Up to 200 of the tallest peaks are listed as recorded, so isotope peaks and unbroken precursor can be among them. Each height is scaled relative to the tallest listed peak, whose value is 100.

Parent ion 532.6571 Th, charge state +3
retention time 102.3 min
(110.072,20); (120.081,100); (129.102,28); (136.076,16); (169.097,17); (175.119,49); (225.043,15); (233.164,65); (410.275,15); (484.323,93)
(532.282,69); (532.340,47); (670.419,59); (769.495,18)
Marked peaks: 175.119 is y1, 484.323 is y4, 670.419 is y6, 769.495 is y7, 233.164 is a2, 169.097 is internal PA, 120.081 is imm(F)
Top candidate: LFPAVGLEVSVPLVR [probable]
PTMs: none
Monoisotopic mass: 1594.9447 Da
Error: +3.0 ppm
Share of listed intensity explained: 66%
Protein match: Outer membrane protein beta-barrel domain-containing protein (MXAN_4092, Q1D503)
Protein positions: 242-256
Observed mass: 1594.949 Da
Stretches of unproven order: L1-E8, S10-V11, P12-V14

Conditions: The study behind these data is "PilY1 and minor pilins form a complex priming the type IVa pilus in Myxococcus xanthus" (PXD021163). Material from Myxococcus xanthus DK 1622 was analysed. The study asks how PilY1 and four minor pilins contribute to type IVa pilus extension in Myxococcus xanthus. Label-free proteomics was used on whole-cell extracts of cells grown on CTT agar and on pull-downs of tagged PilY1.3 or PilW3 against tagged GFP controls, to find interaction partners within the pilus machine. Experimental condition: strain: DK1622 derivative. The sample was digested using trypsin. Data acquired on Q Exactive.